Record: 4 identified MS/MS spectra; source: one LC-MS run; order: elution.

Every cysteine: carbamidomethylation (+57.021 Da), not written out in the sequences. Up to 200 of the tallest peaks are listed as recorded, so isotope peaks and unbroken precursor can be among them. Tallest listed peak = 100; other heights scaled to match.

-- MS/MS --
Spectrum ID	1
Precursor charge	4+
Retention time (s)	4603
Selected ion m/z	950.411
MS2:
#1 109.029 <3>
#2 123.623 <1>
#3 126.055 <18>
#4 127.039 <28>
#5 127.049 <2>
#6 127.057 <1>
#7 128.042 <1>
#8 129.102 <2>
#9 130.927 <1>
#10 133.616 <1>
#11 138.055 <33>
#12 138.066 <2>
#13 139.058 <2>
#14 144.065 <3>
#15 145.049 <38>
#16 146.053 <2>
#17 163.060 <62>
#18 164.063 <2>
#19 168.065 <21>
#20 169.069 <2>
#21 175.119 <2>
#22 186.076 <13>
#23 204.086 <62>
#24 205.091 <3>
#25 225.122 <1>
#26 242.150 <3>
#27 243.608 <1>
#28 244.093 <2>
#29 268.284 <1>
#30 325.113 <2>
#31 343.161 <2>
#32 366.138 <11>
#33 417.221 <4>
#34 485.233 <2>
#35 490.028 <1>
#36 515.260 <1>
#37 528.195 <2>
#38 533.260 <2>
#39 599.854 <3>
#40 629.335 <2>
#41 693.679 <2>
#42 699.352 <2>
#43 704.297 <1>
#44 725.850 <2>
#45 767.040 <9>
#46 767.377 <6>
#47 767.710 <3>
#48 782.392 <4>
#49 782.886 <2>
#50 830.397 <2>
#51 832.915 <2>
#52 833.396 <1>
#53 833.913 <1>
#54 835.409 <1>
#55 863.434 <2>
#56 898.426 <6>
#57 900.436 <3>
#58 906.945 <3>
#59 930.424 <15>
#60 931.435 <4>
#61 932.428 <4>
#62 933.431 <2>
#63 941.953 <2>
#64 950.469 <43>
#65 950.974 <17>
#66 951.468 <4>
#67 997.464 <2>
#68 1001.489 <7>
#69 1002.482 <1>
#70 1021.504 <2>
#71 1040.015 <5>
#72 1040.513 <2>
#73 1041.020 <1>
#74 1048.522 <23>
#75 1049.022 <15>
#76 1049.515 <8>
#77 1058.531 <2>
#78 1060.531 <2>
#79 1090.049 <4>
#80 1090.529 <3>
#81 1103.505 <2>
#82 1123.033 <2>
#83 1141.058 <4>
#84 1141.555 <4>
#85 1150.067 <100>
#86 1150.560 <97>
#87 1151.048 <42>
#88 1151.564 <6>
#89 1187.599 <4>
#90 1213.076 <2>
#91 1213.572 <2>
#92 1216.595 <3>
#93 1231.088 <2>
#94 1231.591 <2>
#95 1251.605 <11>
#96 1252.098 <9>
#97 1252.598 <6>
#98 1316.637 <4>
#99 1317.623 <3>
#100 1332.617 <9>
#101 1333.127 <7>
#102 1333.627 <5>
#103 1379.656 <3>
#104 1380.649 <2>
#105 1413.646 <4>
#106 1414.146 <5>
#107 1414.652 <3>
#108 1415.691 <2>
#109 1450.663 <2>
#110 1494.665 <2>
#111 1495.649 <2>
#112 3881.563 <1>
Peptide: LGN[Glycan:HexNAc2Hex8]FTLAYSAKPETADNQR
Conf.: fairly high
Chemical formula: C155H248N28O81; Share of listed intensity explained: 55%; Organism: Mus musculus; Measured neutral mass: 3797.615 Da
Ion assignments: y1 (175.12) | y3 (417.22) | y8 (930.42) | y9 (1058.53) | y11 (1216.60) | y12 (1379.66) | y13++ (725.85) | y14++ (782.39) | y15++ (832.92) | b5-H2O (515.26) | b6-NH3 (629.34) | b8-NH3 (863.43) | b10-NH3 (1021.50) | oxonium HexNAc fragment (138.06) | oxonium HexNAc fragment (144.07) | oxonium HexNAc-2H2O (168.07) | oxonium HexNAc-H2O (186.08) | oxonium HexNAc (204.09) | oxonium HexHexNAc (366.14) | oxonium Hex2HexNAc (528.20) | Y0+++ (699.35) | Y1+++ (767.04) | Y0++ (1048.52) | Y1++ (1150.07) | Y2++ (1251.61) | Y4++ (1413.65) | oxonium HexNAc fragment 13C (139.06) | oxonium HexNAc-2H2O 13C (169.07) | oxonium HexNAc 13C (205.09) | Y1+++ 13C (767.38) | Y1+++ 13C2 (767.71) | y8 13C (931.44) | Y0++ 13C (1049.02) | Y0++ 13C2 (1049.52) | Y1++ 13C (1150.56) | Y2++ 13C (1252.10) | Y2++ 13C2 (1252.60) | y12 13C (1380.65) | Y4++ 13C (1414.15) | Y4++ 13C2 (1414.65)

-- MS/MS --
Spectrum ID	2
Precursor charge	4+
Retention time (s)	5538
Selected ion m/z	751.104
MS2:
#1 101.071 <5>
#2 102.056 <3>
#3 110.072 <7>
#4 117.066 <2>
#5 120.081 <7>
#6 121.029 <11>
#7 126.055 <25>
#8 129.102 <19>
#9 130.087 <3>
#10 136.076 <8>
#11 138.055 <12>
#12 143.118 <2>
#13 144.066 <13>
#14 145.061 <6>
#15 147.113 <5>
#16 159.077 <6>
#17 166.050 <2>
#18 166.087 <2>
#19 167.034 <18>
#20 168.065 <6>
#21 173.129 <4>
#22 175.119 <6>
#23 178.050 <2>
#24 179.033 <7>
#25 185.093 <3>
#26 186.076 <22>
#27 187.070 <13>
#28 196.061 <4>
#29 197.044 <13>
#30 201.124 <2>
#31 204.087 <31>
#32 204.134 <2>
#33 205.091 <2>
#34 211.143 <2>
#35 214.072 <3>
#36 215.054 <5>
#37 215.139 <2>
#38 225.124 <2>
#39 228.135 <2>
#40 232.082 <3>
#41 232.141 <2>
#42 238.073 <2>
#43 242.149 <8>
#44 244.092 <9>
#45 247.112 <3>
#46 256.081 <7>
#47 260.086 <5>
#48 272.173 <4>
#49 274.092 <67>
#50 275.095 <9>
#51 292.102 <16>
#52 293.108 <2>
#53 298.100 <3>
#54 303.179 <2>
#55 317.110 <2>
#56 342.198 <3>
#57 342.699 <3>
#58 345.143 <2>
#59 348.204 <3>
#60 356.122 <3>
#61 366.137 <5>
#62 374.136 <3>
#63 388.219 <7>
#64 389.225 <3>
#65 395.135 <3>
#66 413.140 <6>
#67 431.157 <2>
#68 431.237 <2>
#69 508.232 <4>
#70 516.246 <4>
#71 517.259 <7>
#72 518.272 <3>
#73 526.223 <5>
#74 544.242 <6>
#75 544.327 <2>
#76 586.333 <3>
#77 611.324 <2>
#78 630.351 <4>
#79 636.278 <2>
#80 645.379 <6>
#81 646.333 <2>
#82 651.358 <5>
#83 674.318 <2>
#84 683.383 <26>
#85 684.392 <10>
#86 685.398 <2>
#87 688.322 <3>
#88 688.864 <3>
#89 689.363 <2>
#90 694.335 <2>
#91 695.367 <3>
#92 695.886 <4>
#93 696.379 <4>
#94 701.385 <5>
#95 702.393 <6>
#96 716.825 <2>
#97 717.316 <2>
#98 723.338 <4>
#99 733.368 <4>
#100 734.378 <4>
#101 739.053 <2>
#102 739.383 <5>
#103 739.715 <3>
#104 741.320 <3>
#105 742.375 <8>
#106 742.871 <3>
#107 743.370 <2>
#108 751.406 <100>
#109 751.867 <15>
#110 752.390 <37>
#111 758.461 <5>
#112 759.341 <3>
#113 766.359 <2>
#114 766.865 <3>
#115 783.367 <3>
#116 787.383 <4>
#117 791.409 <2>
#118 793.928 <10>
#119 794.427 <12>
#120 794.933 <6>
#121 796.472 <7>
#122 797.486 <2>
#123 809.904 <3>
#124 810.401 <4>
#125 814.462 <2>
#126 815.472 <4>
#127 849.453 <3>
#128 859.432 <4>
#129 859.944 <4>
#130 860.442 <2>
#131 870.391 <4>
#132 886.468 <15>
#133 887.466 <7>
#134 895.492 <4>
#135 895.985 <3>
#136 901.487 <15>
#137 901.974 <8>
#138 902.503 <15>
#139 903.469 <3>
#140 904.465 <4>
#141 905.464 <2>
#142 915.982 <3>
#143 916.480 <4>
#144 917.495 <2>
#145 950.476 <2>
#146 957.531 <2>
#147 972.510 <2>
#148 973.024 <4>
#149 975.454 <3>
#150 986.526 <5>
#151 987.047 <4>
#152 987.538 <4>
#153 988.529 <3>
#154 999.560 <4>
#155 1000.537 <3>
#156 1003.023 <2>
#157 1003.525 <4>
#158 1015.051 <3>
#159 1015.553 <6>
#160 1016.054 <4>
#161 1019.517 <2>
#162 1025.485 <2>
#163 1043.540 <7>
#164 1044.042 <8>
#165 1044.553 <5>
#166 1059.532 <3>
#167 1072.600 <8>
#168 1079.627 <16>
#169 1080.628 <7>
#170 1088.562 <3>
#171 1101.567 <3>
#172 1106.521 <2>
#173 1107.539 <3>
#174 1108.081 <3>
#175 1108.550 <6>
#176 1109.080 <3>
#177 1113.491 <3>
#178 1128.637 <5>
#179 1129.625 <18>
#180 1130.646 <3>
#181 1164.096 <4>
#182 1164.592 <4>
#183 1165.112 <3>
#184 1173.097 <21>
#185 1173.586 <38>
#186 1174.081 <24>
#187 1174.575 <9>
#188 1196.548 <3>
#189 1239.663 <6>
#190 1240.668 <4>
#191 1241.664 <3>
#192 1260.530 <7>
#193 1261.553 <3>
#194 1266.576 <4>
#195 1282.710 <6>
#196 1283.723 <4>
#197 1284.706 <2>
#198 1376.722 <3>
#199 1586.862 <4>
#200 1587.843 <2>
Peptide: SGDGGGLSQPLHCPSVLPSVQPR with O-linked sugar of composition HexNAc1Hex1NeuAc1 (+656.228 Da); the site is not settled
Conf.: fairly high
Measured neutral mass: 3000.387 Da
Ion assignments: y1 (175.12) | y2 (272.17) | y6 (683.38) | y6++ (342.20) | y7 (796.47) | y10 (1079.63) | y11 (1239.66) | y14 (1586.86) | y14++ (793.93) | y16++ (901.49) | y18++ (986.53) | y19++ (1015.05) | y20++ (1043.54) | b2 (145.06) | b3 (260.09) | b7 (544.24) | b13 (1266.58) | y15-NH3++ (849.45) | b5-H2O (356.12) | b6-H2O (413.14) | b7-H2O (526.22) | a7 (516.25) | oxonium HexNAc fragment (138.06) | oxonium HexNAc fragment (144.07) | oxonium HexNAc-2H2O (168.07) | oxonium HexNAc-H2O (186.08) | oxonium HexNAc (204.09) | oxonium NeuAc-H2O (274.09) | oxonium NeuAc (292.10) | oxonium HexHexNAc (366.14) | Y0++ (1173.10) | LS-CO internal (173.13) | PS internal (185.09) | LS internal (201.12) | PL internal (211.14) | VQ internal (228.14) | HC internal (298.10) | PLH internal (348.20) | immonium Q (101.07) | immonium H (110.07) | oxonium HexNAc 13C (205.09) | oxonium NeuAc-H2O 13C (275.10) | oxonium NeuAc 13C (293.11) | y6++ 13C (342.70) | y6 13C (684.39) | y6 13C2 (685.40) | y14++ 13C (794.43) | y14++ 13C2 (794.93) | y19++ 13C (1015.55) | y19++ 13C2 (1016.05) | y20++ 13C (1044.04) | y10 13C (1080.63) | y11 13C (1240.67) | y11 13C2 (1241.66)

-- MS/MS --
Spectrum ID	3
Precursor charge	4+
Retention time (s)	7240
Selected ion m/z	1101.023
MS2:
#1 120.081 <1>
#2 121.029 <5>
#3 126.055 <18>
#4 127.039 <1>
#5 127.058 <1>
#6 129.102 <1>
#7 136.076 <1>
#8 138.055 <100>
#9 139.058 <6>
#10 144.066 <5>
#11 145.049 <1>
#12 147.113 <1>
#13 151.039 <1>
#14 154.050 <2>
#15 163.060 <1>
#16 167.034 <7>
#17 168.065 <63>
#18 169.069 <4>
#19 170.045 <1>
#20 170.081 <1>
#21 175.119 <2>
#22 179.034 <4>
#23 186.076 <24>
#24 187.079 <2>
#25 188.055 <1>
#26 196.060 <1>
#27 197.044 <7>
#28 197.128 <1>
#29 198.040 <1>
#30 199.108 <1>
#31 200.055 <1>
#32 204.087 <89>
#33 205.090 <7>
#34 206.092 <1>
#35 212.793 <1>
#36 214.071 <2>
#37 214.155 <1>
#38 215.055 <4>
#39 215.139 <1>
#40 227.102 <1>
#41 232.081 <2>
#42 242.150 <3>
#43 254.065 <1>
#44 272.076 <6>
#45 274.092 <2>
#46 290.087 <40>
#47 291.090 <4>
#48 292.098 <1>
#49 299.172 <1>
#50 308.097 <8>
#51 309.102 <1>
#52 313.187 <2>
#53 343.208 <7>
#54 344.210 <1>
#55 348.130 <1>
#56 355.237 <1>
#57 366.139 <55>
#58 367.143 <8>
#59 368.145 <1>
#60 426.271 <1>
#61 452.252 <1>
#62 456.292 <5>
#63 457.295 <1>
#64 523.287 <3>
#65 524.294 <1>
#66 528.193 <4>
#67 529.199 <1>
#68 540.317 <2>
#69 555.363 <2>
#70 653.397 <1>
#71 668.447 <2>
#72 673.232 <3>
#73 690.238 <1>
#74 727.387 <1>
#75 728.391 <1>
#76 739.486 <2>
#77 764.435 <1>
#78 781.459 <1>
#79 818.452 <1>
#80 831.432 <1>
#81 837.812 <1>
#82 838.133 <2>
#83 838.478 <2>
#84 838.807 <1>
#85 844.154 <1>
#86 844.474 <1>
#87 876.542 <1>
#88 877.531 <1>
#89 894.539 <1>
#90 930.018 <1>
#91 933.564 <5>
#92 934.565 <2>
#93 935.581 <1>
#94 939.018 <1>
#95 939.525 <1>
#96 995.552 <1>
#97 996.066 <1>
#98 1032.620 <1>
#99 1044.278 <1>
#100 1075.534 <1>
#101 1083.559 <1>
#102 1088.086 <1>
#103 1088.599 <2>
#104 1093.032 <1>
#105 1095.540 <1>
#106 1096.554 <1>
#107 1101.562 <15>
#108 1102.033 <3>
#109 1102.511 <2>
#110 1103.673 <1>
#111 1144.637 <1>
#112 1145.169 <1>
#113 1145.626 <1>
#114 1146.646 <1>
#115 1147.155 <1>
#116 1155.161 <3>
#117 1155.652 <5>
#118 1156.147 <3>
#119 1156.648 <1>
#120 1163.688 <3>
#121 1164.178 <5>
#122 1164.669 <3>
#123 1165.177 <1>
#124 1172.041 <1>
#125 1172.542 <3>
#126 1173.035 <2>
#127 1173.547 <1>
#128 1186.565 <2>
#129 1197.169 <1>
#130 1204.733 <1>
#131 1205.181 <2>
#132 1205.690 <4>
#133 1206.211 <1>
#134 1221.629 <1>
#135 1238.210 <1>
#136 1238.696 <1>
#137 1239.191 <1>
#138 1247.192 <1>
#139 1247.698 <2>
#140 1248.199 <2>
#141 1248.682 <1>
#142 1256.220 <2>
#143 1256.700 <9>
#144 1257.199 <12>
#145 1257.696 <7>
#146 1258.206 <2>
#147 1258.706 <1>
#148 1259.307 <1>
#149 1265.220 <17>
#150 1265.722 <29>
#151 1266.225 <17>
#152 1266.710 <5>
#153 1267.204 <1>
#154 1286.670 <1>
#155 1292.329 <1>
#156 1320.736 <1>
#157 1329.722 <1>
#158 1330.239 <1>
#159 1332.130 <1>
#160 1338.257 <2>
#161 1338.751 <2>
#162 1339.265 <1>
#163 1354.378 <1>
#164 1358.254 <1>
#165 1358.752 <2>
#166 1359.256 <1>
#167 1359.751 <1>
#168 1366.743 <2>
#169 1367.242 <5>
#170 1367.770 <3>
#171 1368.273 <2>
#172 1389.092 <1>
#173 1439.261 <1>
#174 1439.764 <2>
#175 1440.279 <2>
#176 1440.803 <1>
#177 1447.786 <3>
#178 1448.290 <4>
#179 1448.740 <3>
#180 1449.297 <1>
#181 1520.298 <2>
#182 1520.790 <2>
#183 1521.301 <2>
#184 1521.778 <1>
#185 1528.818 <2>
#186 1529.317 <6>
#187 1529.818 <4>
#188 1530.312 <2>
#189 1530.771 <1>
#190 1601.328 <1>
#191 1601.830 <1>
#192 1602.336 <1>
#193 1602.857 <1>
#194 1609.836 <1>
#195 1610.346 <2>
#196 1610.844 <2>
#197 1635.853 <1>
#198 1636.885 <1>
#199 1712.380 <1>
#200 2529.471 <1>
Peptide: QLINALQINNTAVGHALVLPAR, glycosylated (about 2075 Da of glycan, composition uncertain)
Conf.: fairly high
Measured neutral mass: 4400.063 Da
Ion assignments: y1 (175.12) | y3 (343.21) | y4 (456.29) | y5 (555.36) | y6 (668.45) | y7 (739.49) | y8 (876.54) | y9 (933.56) | y10 (1032.62) | b2 (242.15) | b3 (355.24) | b5 (540.32) | b5-NH3 (523.29) | b7-NH3 (764.44) | a2 (214.16) | oxonium HexNAc fragment (138.06) | oxonium HexNAc fragment (144.07) | oxonium HexNAc-2H2O (168.07) | oxonium HexNAc-H2O (186.08) | oxonium HexNAc (204.09) | oxonium NeuGc-H2O (290.09) | oxonium NeuGc (308.10) | oxonium HexHexNAc (366.14) | oxonium Hex2HexNAc (528.19) | Y0++ (1163.69) | Y1++ (1265.22) | Y2++ (1366.74) | Y3++ (1447.79) | Y4++ (1528.82) | Y5++ (1609.84) | INA internal (299.17) | ALQ internal (313.19) | ALQI internal (426.27) | oxonium HexNAc fragment 13C (139.06) | oxonium HexNAc-2H2O 13C (169.07) | oxonium HexNAc-H2O 13C (187.08) | oxonium HexNAc 13C (205.09) | oxonium HexNAc 13C2 (206.09) | oxonium NeuGc-H2O 13C (291.09) | oxonium NeuGc 13C (309.10) | y3 13C (344.21) | oxonium HexHexNAc 13C (367.14) | oxonium HexHexNAc 13C2 (368.15) | y4 13C (457.30) | b5-NH3 13C (524.29) | oxonium Hex2HexNAc 13C (529.20) | y9 13C (934.57) | Y1++ 13C (1265.72) | Y1++ 13C2 (1266.23) | Y2++ 13C (1367.24) | Y3++ 13C (1448.29) | Y4++ 13C (1529.32) | Y4++ 13C2 (1529.82) | Y4++ 13C3 (1530.31) | Y5++ 13C (1610.35) | Y5++ 13C2 (1610.84)

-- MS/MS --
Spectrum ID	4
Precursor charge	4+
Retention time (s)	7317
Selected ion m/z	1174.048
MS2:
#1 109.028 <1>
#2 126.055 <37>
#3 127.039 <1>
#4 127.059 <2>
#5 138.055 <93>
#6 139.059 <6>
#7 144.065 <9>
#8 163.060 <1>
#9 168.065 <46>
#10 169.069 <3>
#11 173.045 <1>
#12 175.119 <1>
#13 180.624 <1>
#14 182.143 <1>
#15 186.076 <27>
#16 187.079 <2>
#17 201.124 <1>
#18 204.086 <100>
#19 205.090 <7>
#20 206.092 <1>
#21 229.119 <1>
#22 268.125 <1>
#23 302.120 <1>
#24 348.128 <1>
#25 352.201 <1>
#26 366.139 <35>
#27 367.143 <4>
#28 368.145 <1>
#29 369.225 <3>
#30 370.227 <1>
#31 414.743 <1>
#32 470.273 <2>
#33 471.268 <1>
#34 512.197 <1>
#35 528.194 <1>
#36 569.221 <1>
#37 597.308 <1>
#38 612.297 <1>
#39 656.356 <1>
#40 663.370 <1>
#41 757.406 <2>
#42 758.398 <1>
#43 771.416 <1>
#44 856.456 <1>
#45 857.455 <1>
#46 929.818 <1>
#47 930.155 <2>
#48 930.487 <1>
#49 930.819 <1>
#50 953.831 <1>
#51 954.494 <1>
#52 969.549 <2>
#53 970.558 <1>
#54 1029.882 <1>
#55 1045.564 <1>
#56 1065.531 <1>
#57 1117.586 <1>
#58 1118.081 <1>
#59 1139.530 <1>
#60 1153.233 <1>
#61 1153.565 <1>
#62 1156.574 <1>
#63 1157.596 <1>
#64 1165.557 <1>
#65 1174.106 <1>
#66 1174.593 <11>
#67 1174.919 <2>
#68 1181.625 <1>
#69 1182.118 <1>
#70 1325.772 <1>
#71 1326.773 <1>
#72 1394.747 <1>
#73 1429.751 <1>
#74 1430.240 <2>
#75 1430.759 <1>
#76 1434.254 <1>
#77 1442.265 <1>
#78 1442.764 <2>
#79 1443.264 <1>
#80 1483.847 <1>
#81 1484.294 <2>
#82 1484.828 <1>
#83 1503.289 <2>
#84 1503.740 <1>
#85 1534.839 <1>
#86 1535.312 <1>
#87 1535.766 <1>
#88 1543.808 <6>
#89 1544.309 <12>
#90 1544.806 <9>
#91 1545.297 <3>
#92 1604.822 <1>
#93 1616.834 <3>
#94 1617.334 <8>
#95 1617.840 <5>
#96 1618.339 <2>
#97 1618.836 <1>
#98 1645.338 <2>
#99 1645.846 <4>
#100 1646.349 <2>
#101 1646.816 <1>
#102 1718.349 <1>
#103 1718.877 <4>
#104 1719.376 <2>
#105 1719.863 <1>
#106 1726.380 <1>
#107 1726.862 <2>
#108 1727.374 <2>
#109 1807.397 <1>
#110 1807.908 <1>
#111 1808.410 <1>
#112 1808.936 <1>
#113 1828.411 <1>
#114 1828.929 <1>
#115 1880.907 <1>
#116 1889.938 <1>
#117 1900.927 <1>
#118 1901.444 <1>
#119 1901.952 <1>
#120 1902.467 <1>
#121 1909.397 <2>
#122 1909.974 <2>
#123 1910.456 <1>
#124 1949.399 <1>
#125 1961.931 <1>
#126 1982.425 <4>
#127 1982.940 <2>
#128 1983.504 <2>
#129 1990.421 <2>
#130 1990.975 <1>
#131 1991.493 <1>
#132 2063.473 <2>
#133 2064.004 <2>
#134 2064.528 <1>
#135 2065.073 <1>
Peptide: LDAPTNLQFVN[Glycan:HexNAc5Hex4Fuc1]ETDRTVLVTWTPPR
Conf.: fairly high
Chemical formula: C199H318N40O89; Share of listed intensity explained: 73%; Organism: Mus musculus; Measured neutral mass: 4692.163 Da
Ion assignments: y1 (175.12) | y3 (369.23) | y4 (470.27) | y5 (656.36) | y6 (757.41) | y8 (969.55) | y11 (1325.77) | b2 (229.12) | oxonium HexNAc fragment (138.06) | oxonium HexNAc fragment (144.07) | oxonium HexNAc-2H2O (168.07) | oxonium HexNAc-H2O (186.08) | oxonium HexNAc (204.09) | oxonium HexHexNAc (366.14) | oxonium Hex2HexNAc (528.19) | Y1++ (1543.81) | Y1+Fuc++ (1616.83) | Y2++ (1645.34) | Y2+Fuc++ (1718.35) | TV internal (201.12) | oxonium HexNAc fragment 13C (139.06) | oxonium HexNAc-2H2O 13C (169.07) | oxonium HexNAc-H2O 13C (187.08) | oxonium HexNAc 13C (205.09) | oxonium HexNAc 13C2 (206.09) | oxonium HexHexNAc 13C (367.14) | oxonium HexHexNAc 13C2 (368.15) | y3 13C (370.23) | y8 13C (970.56) | y11 13C (1326.77) | Y1++ 13C (1544.31) | Y1++ 13C2 (1544.81) | Y1++ 13C3 (1545.30) | Y1+Fuc++ 13C (1617.33) | Y1+Fuc++ 13C2 (1617.84) | Y1+Fuc++ 13C3 (1618.34) | Y2++ 13C (1645.85) | Y2++ 13C2 (1646.35)

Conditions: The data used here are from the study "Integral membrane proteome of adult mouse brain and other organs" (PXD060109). Species: Mus musculus. Experimental condition: genotype: wild type; material: bladder; extract: integral membrane fraction (carbonate-extracted); time: adult. Peptides were produced with trypsin as the protease.